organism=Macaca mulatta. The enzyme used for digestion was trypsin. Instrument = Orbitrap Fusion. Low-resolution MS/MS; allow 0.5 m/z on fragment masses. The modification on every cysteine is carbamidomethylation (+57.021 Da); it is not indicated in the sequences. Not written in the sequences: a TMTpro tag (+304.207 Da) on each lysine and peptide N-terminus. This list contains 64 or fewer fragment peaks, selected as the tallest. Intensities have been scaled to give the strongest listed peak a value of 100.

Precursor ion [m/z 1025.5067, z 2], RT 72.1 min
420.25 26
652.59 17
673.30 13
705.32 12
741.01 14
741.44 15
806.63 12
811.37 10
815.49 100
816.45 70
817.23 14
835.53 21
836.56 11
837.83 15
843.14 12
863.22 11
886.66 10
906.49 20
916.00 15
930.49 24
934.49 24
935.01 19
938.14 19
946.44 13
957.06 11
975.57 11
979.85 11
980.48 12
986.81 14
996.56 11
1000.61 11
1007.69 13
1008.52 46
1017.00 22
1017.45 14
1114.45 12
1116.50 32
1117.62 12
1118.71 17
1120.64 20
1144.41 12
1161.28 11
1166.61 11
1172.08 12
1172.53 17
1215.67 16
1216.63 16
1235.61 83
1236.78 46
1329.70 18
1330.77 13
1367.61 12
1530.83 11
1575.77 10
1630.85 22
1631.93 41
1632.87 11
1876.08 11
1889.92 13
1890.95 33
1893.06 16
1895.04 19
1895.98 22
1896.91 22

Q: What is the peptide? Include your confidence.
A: DTSLNVGEDYGVSAYR 99%

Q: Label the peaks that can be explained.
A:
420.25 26 b1
652.59 17 ?
673.30 13 ?
705.32 12 ?
741.01 14 ?
741.44 15 ?
806.63 12 ?
811.37 10 ?
815.49 100 y7
816.45 70 ?
817.23 14 ?
835.53 21 b5
836.56 11 b5 iso1
837.83 15 ?
843.14 12 ?
863.22 11 ?
886.66 10 ?
906.49 20 a6
916.00 15 ?
930.49 24 y8
934.49 24 b6
935.01 19 ?
938.14 19 ?
946.44 13 ?
957.06 11 ?
975.57 11 ?
979.85 11 ?
980.48 12 ?
986.81 14 ?
996.56 11 ?
1000.61 11 ?
1007.69 13 ?
1008.52 46 ?
1017.00 22 ?
1017.45 14 ?
1114.45 12 ?
1116.50 32 y10
1117.62 12 y10 iso1
1118.71 17 ?
1120.64 20 b8
1144.41 12 ?
1161.28 11 ?
1166.61 11 ?
1172.08 12 ?
1172.53 17 ?
1215.67 16 y11
1216.63 16 ?
1235.61 83 b9
1236.78 46 b9 iso1
1329.70 18 y12
1330.77 13 y12 iso1
1367.61 12 ?
1530.83 11 ?
1575.77 10 ?
1630.85 22 y15
1631.93 41 ?
1632.87 11 ?
1876.08 11 b15
1889.92 13 ?
1890.95 33 ?
1893.06 16 ?
1895.04 19 ?
1895.98 22 ?
1896.91 22 ?

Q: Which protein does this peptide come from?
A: Solute carrier family 15 member 2 (SLC15A2, Q6WFZ7), residues 534 to 549.